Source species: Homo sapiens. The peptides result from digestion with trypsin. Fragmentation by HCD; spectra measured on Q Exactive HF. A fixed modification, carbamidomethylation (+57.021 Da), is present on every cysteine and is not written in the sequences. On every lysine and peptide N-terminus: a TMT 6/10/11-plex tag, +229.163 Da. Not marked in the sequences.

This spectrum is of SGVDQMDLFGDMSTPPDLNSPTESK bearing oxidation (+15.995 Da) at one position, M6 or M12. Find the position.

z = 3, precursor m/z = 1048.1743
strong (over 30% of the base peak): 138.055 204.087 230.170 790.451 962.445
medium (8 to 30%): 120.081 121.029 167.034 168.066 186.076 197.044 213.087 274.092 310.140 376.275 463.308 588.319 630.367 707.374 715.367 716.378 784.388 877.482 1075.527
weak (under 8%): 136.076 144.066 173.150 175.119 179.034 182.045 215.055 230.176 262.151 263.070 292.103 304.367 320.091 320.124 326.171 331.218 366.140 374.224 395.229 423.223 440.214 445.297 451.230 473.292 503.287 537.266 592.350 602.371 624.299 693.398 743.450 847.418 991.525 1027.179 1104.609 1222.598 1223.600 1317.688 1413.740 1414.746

The modification lies on M12, hence SGVDQMDLFGDM[+15.9949]STPPDLNSPTESK. b6 at 847.418, b7 at 962.445 and b8 at 1075.527 can be matched with the modification on M12, but not with it on M6.

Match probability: 99%
Matched peaks: 230.170 -> cleaved tag, 962.445 -> b7, 790.451 -> y5, 588.319 -> b4, 463.308 -> y2, 120.081 -> imm(F), 716.378 -> b5, 707.374 -> y11++, 877.482 -> y6, 376.275 -> y1, 310.140 -> internal PPD, 1075.527 -> b8, 473.292 -> b3, 991.525 -> y7, 320.091 -> internal GDM[+15.9949], 1414.746 -> y11 isotope, 592.350 -> y3, 1413.740 -> y11, 326.171 -> internal PDL, 847.418 -> b6, 374.224 -> b2, 320.124 -> internal FGD, 423.223 -> internal PPDL, 537.266 -> internal PPDLN, 1104.609 -> y8, 624.299 -> internal PPDLNS, 440.214 -> internal PDLN, 693.398 -> y4, 445.297 -> a3, 1222.598 -> b9